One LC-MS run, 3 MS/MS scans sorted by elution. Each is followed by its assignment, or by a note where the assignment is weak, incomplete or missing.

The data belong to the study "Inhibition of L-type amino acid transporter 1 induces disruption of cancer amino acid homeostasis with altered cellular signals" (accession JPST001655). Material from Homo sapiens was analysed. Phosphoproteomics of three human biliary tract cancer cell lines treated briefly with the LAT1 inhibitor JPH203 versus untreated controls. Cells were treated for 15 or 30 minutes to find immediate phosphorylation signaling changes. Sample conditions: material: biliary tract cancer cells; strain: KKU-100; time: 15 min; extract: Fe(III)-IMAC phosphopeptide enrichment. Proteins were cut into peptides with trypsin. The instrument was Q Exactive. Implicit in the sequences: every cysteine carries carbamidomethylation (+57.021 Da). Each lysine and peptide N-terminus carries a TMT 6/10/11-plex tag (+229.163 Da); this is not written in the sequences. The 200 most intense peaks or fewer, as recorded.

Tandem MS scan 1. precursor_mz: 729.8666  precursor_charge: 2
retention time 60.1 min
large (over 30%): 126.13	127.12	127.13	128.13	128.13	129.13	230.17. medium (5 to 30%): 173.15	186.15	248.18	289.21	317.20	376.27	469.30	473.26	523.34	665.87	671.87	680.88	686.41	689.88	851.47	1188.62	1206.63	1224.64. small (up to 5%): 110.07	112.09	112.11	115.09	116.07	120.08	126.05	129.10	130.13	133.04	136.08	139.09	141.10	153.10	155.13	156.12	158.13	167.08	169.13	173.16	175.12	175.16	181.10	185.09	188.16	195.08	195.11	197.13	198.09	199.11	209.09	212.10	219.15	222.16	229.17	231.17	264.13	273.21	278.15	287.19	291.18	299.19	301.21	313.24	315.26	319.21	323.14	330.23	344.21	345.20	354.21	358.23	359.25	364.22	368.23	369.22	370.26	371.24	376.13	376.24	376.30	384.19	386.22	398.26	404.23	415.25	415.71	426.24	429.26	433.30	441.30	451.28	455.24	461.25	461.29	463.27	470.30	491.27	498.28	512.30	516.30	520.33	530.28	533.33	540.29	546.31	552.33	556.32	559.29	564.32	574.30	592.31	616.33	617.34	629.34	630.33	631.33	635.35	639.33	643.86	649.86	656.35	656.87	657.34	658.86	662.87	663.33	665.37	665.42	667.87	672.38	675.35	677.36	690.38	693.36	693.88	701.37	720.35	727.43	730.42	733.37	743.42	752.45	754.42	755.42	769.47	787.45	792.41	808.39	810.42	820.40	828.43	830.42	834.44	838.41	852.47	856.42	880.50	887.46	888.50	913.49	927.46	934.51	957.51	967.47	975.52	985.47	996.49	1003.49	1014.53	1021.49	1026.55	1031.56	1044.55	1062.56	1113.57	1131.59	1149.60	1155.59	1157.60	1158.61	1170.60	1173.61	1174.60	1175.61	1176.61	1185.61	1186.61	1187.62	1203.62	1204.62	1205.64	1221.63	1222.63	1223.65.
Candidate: SSS(+79.97)TTYFK (prob. 60%); SSST(+79.97)TYFK (prob. 25%); SSSTT(+79.97)YFK (prob. 10%)
The site of the modification is ambiguous.
Protein match: Adhesion G-protein coupled receptor G6 (ADGRG6, Q86SQ4) | Position in protein: 1179-1186 | Organism: Homo sapiens
Peaks accounted for, assuming the first:
* 120.08 = immonium F
* 126.13 = reporter
* 127.12 = reporter
* 127.13 = reporter
* 128.13 = reporter
* 128.13 = reporter
* 129.13 = reporter
* 130.13 = reporter
* 136.08 = immonium Y
* 230.17 = whole tag
* 231.17 = whole tag M+1
* 289.21 = a1
* 317.20 = b1
* 359.25 = y1-NH3
* 376.24 = a2
* 376.27 = y1
* 386.22 = b2-H2O
* 404.23 = b2
* 473.26 = b3-H3PO4
* 523.34 = y2
* 574.30 = b4-H3PO4
* 675.35 = b5-H3PO4
* 680.88 = precursor-H3PO4^2
* 686.41 = y3
* 787.45 = y4
* 838.41 = b6-H3PO4
* 888.50 = y5
* 985.47 = b7-H3PO4
* 1044.55 = y7-H3PO4

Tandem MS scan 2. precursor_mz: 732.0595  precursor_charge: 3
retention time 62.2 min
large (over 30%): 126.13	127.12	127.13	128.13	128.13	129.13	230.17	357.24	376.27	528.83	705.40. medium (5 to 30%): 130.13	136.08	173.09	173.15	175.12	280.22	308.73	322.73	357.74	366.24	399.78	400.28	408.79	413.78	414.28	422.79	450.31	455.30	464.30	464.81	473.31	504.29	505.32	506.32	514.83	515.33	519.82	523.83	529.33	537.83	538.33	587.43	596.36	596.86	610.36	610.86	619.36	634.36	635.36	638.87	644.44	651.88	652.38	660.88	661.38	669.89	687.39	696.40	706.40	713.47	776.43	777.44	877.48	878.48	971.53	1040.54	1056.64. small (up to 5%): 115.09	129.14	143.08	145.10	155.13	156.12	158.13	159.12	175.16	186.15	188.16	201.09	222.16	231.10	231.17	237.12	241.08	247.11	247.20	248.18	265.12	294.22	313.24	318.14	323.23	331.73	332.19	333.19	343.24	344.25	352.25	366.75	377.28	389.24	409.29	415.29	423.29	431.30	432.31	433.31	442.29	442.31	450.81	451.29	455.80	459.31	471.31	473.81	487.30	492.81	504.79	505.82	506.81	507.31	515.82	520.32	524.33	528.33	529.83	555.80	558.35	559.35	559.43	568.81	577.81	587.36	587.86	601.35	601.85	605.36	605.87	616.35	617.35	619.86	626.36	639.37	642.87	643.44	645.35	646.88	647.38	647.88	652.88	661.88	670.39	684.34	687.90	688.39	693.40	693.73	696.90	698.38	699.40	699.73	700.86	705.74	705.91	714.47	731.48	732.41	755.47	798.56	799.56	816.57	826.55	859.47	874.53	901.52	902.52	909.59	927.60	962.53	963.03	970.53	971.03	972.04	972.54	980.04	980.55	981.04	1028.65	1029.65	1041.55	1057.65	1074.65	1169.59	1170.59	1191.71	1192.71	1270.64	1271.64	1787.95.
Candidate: KGS(+79.97)ITEYTAAEEK (prob. 95%); KGSIT(+79.97)EYTAAEEK (prob. 5%)
The site of the modification is ambiguous.
Monoisotopic mass: 2193.1539 Da | Bonds covered: 11 of 12 | Protein match: BCL2/adenovirus E1B 19 kDa protein-interacting protein 2 (BNIP2, Q12982) | Position in protein: 112-124 | Organism: Homo sapiens
Peaks accounted for, assuming the first:
* 115.09 = internal AA-CO
* 126.13 = reporter
* 127.12 = reporter
* 127.13 = reporter
* 128.13 = reporter
* 128.13 = reporter
* 129.13 = reporter
* 129.14 = reporter
* 130.13 = reporter
* 136.08 = immonium Y
* 143.08 = internal AA
* 145.10 = internal TA-CO
* 173.09 = internal TA
* 201.09 = internal AE
* 230.17 = whole tag
* 231.10 = internal TE
* 231.17 = whole tag M+1
* 237.12 = internal YT-CO
* 247.11 = internal YT-H2O
* 265.12 = internal YT
* 294.22 = b1^2
* 322.73 = b2^2
* 323.23 = b2^2 M+1
* 357.24 = b3-H3PO4^2
* 357.74 = b3-H3PO4^2 M+1
* 376.27 = y1
* 377.28 = y1 M+1
* 413.78 = b4-H3PO4^2
* 414.28 = b4-H3PO4^2 M+1
* 464.30 = b5-H3PO4^2
* 464.81 = b5-H3PO4^2 M+1
* 487.30 = y2-H2O
* 504.29 = b5-H2O^2
* 504.79 = b5-H2O^2 M+1
* 505.32 = y2
* 506.32 = y2 M+1
* 528.83 = b6-H3PO4^2
* 529.33 = b6-H3PO4^2 M+1
* 529.83 = b6-H3PO4^2 M+2
* 559.43 = a1
* 568.81 = b6-H2O^2
* 577.81 = b6^2
* 587.43 = b1
* 610.36 = b7-H3PO4^2
* 610.86 = b7-H3PO4^2 M+1
* 616.35 = y3-H2O
* 617.35 = y3-H2O M+1
* 634.36 = y3
* 635.36 = y3 M+1
* 644.44 = b2
* 660.88 = b8-H3PO4^2
* 661.38 = b8-H3PO4^2 M+1
* 661.88 = b8-H3PO4^2 M+2
* 687.39 = y4-H2O
* 688.39 = y4-H2O M+1
* 696.40 = b9-H3PO4^2
* 696.90 = b9-H3PO4^2 M+1
* 699.40 = precursor-H3PO4^3
* 699.73 = precursor-H3PO4^3 M+1
* 700.86 = b8-H2O^2
* 705.40 = y4
* 706.40 = y4 M+1
* 713.47 = b3-H3PO4
* 714.47 = b3-H3PO4 M+1
* 776.43 = y5
* 777.44 = y5 M+1
* 826.55 = b4-H3PO4
* 859.47 = y6-H2O
* 877.48 = y6
* 878.48 = y6 M+1
* 927.60 = b5-H3PO4
* 1040.54 = y7
* 1041.55 = y7 M+1
* 1056.64 = b6-H3PO4
* 1057.65 = b6-H3PO4 M+1
* 1169.59 = y8
* 1170.59 = y8 M+1
* 1270.64 = y9
* 1271.64 = y9 M+1

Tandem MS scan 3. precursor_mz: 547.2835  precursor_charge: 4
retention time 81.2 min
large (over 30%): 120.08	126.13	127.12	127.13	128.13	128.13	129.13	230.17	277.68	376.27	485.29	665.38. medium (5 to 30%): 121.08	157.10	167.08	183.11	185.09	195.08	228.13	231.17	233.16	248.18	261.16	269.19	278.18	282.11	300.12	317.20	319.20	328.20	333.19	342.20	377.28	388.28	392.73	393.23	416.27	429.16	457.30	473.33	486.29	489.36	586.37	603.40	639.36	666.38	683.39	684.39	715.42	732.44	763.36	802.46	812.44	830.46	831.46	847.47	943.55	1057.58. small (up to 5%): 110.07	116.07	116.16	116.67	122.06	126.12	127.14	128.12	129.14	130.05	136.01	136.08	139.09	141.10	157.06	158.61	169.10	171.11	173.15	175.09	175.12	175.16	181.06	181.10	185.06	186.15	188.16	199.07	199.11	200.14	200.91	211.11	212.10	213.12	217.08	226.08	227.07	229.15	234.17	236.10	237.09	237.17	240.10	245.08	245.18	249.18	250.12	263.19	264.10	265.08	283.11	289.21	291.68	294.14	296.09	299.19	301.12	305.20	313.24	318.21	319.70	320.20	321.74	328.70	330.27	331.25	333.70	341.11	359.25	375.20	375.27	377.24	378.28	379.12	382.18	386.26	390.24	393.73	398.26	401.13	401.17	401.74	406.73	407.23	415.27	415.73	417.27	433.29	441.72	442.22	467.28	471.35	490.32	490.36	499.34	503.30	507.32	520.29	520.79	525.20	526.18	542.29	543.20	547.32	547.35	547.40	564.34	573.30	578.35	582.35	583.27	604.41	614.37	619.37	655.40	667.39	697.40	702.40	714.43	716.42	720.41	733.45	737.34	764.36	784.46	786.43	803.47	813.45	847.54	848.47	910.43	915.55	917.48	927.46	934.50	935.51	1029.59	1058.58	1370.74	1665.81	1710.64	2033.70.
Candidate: SVS(+79.97)PTFLNPSDENLK (prob. 99%)
Monoisotopic mass: 2185.1074 Da | Bonds covered: 10 of 14 | Protein match: A-kinase anchor protein 11 (AKAP11, Q9UKA4) | Position in protein: 1240-1254 | Organism: Homo sapiens
Peaks accounted for:
* 120.08 = immonium F
* 121.08 = immonium F M+1
* 126.12 = reporter
* 126.13 = reporter
* 127.12 = reporter
* 127.13 = reporter
* 127.14 = reporter
* 128.12 = reporter
* 128.13 = reporter
* 128.13 = reporter
* 129.13 = reporter
* 129.14 = reporter
* 157.10 = internal PS-CO
* 167.08 = internal PS-H2O
* 171.11 = internal PT-CO
* 181.10 = internal PT-H2O
* 185.09 = internal PS
* 199.11 = internal PT
* 200.14 = internal LN-CO
* 212.10 = internal NP
* 217.08 = internal DE-CO
* 227.07 = internal DE-H2O
* 228.13 = internal LN
* 230.17 = whole tag
* 231.17 = whole tag M+1
* 233.16 = internal FL-CO
* 234.17 = internal FL-CO M+1
* 245.08 = internal DE
* 245.18 = y2^2
* 261.16 = internal FL
* 282.11 = internal PSD-H2O
* 283.11 = internal PSD-H2O M+1
* 289.21 = a1
* 300.12 = internal PSD
* 301.12 = internal PSD M+1
* 317.20 = b1
* 318.21 = b1 M+1
* 359.25 = y1-NH3
* 375.20 = internal FLN
* 376.27 = y1
* 377.28 = y1 M+1
* 378.28 = y1 M+2
* 388.28 = a2
* 398.26 = b2-H2O
* 416.27 = b2
* 417.27 = b2 M+1
* 429.16 = internal PSDE
* 471.35 = y2-H2O
* 485.29 = b3-H3PO4
* 486.29 = b3-H3PO4 M+1
* 489.36 = y2
* 490.36 = y2 M+1
* 543.20 = internal PSDEN
* 573.30 = y8^2
* 582.35 = b4-H3PO4
* 583.27 = b3
* 586.37 = y3-NH3
* 603.40 = y3
* 604.41 = y3 M+1
* 683.39 = b5-H3PO4
* 684.39 = b5-H3PO4 M+1
* 714.43 = y4-H2O
* 715.42 = y4-NH3
* 716.42 = y4-NH3 M+1
* 732.44 = y4
* 733.45 = y4 M+1
* 763.36 = b5-H2O
* 764.36 = b5-H2O M+1
* 830.46 = b6-H3PO4
* 831.46 = b6-H3PO4 M+1
* 847.47 = y5
* 848.47 = y5 M+1
* 910.43 = b6-H2O
* 917.48 = y6-NH3
* 934.50 = y6
* 935.51 = y6 M+1
* 943.55 = b7-H3PO4
* 1057.58 = b8-H3PO4
* 1058.58 = b8-H3PO4 M+1